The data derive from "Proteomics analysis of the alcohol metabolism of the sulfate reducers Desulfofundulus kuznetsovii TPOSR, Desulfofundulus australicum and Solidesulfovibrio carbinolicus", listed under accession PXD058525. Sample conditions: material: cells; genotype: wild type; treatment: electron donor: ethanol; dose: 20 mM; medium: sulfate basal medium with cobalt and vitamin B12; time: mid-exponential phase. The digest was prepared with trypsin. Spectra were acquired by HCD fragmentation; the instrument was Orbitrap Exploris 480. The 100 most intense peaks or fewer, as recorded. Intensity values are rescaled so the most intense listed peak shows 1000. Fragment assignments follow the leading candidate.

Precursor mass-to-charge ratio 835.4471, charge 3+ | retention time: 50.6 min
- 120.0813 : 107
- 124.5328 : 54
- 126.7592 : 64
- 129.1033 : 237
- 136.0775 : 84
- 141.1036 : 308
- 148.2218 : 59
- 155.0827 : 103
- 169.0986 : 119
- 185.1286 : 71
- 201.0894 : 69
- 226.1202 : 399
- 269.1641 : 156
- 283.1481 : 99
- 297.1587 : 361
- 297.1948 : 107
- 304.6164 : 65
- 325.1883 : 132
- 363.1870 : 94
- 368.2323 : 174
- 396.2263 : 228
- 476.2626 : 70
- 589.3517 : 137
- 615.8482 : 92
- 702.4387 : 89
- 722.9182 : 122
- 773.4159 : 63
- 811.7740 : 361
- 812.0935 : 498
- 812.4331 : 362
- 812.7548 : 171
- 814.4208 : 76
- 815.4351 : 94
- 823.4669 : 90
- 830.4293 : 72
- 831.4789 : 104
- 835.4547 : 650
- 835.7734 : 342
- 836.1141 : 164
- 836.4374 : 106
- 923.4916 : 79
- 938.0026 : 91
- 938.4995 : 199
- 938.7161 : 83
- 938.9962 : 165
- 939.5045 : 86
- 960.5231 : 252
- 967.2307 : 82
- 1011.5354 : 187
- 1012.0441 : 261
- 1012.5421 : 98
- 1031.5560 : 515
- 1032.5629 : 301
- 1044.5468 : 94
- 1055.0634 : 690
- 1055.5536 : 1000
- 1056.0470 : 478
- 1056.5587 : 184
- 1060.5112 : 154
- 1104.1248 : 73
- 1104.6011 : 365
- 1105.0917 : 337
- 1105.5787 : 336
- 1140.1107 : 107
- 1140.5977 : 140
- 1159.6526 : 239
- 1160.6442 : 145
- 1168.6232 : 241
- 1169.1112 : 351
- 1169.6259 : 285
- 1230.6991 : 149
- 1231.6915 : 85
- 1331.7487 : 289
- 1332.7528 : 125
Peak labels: 363.19 y_3, 476.26 y_4, 589.35 y_5, 702.44 y_6, 831.48 y_7, 960.52 y_8, 1031.56 y_9, 1159.65 y_10, 1230.70 y_11, 615.85 y_11++, 1331.75 y_12, 722.92 y_13++, 938.00 y_17++, 1011.54 y_18++, 1055.06 y_19++, 1104.60 y_20++, 1140.11 y_21++, 1168.62 y_22++, 169.10 b_2, 226.12 b_3, 297.16 b_4, 396.23 b_5, 1060.51 b_11, 141.10 a_2, 269.16 a_4, 368.23 a_5, 155.08 PG internal, 201.09 EA internal, 325.19 PGAV internal, 120.08 imm(F), 938.50 y_17++ M+1, 939.00 y_17++ M+2, 939.50 y_17++ M+3, 1012.04 y_18++ M+1, 1012.54 y_18++ M+2, 1032.56 y_9 M+1, 1332.75 y_12 M+1
Likeliest peptide: APGAVSFTEAEITAKAEEIILGMR - 0.99
Chemical formula: C110H182N28O36S
Mass error: +8.1 ppm
Bond coverage: 17 of 23
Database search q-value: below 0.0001
Source protein: Damage-control phosphatase ARMT1-like metal-binding domain-containing protein (C3Y92_06435, A0A4P6HJ70)
Protein positions: 405-428
Neutral mass: 2503.319 Da
Residues the ladder does not order: A1-P2, T8-E11, G22-R24